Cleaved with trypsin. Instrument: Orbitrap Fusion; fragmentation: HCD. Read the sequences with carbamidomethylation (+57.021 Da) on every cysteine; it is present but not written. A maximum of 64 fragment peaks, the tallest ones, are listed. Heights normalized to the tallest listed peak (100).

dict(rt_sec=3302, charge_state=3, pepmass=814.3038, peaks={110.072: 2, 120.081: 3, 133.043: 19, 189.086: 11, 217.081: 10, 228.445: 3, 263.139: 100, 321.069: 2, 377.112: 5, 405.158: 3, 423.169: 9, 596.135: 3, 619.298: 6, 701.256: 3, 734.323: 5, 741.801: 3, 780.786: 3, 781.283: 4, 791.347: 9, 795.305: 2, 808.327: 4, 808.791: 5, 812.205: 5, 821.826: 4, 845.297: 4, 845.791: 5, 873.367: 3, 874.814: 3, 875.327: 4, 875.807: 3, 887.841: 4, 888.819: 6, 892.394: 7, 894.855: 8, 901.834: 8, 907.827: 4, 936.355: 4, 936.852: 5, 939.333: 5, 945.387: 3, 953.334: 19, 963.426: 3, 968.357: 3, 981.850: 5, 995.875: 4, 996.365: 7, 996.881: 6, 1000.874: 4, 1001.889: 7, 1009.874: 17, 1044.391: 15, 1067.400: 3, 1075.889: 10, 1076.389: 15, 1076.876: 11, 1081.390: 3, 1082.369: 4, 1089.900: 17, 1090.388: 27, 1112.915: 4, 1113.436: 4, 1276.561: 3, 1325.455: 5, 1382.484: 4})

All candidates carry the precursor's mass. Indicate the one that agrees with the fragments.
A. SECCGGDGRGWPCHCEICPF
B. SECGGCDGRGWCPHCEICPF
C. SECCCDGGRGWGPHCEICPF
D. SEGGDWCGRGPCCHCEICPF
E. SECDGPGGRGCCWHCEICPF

Chosen: C (SECCCDGGRGWGPHCEICPF). The number of matched b and y ions is 10 for A, 11 for B, 13 for C, 9 for D and 10 for E.

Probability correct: 99%
Identified fragments: H immonium 110.072; F immonium 120.081; C(cam) immonium 133.043; a2 189.086; b2 217.081; y2 263.139; internal CC 321.069; b3 377.112; y3-H2O 405.158; y3 423.169; b14^2 808.791; b6 812.205; b15^2 888.819; b16^2 953.334; b17-H2O^2 1000.874; b17^2 1009.874; b18-NH3^2 1081.390; b18^2 1089.900; y18^2 1112.915; b11 1325.455; b12 1382.484